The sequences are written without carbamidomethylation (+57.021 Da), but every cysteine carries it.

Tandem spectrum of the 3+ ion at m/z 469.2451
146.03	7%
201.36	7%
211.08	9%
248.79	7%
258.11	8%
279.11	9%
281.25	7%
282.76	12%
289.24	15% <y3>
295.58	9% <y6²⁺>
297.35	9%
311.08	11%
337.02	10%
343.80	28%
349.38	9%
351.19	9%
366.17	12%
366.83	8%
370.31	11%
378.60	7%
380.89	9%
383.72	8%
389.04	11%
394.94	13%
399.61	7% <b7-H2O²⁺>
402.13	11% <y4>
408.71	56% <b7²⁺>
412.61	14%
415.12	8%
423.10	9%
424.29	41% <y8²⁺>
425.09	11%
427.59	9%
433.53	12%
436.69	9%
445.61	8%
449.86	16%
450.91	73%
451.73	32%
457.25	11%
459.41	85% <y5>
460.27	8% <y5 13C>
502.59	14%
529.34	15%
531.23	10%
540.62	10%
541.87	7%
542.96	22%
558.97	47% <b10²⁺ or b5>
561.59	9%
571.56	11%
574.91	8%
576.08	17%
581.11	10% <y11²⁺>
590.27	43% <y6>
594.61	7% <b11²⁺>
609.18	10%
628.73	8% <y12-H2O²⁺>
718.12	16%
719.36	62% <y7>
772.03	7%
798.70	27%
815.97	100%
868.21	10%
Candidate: MNSLLQEMGIAAK
P(correct): 0.99
PTMs: none
Elemental formula: C59H104N16O19S2
Error: +2.1 ppm
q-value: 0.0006
Source protein: Gamma-glutamyl phosphate reductase (proA, A0A2T5IFT1)
Neutral mass: 1404.713 Da
Residues whose order the peaks leave open: M1-N2, S3-L5, A12-K13

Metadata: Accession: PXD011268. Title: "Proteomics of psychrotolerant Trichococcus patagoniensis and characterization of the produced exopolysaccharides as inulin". The sample derives from Trichococcus patagoniensis. Sample conditions: strain: DSM 18806T; material: cells; treatment: growth at 0 °C; extract: French press lysate, in-gel tryptic digest; fraction: gel slice c. Enzyme: trypsin. Recorded with CID fragmentation (instrument: LTQ Orbitrap). Fragment tolerance: 0.5 m/z.